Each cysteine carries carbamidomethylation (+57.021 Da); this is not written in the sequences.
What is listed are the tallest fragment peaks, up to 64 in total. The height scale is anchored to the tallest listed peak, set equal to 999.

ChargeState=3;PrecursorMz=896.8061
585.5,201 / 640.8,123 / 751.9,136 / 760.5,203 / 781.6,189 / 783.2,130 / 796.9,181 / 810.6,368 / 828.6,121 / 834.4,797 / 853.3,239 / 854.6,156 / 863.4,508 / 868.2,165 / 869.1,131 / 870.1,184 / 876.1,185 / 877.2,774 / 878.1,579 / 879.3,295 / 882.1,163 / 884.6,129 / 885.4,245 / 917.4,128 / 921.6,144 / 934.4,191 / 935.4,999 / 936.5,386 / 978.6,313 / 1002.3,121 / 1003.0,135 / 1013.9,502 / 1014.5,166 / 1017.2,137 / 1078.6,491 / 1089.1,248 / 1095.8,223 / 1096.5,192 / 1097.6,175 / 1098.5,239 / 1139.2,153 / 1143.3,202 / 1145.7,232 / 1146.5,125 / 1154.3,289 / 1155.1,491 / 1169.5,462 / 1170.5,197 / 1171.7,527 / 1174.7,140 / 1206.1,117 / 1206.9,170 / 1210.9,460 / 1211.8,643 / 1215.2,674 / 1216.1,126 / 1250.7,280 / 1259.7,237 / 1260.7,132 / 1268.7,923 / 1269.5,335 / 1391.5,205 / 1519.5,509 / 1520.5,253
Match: TSASGEEANSR(+6.02)PVVQPHPSGSLIIDK(+6.02) [0.99]
Theoretical neutral mass: 2687.3917 Da; Precursor error: +1.8 ppm; Share of listed intensity explained: 63%; Cleavages seen: 17 of 25; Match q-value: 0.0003; Protein match: PDZ and LIM domain protein 1 (Pdlim1, O70400); Location: 165-190; Neutral mass: 2687.396 Da
Fragment annotation: y9 (935.4) | b25(2+) (1268.7) | y24(3+) (834.4) | b17(2+) (877.2) | y23(2+) (1215.2) | y22(2+) (1171.7) | b15 (1519.5) | y25(3+) (863.4) | y19(2+) (1013.9) | y20(2+) (1078.6) | y11 (1169.5) | b24(2+) (1210.9) | y9 isotope (936.5) | y23(3+) (810.6) | y18(2+) (978.6) | b23(2+) (1154.3) | y24(2+) (1250.7) | b15 isotope (1520.5) | b22-H2O(2+) (1089.1) | b25-H2O(2+) (1259.7) | b23-H2O(2+) (1145.7) | b14 (1391.5) | b15(2+) (760.5) | y21(2+) (1143.3) | y11 isotope (1170.5) | b11 (1096.5) | b10 (934.4) | y22(3+) (781.6) | y15(2+) (796.9) | y17(2+) (921.6)

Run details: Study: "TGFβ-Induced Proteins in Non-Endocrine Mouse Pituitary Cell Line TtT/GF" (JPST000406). The biological material was derived from Mus musculus. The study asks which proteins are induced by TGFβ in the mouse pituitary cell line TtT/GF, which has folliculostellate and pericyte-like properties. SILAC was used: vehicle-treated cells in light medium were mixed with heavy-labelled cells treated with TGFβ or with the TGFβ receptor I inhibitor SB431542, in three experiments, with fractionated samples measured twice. Peptides were produced with trypsin as the protease. The instrument was LTQ Orbitrap. Fragments were measured at unit resolution, so match them within 0.5 m/z.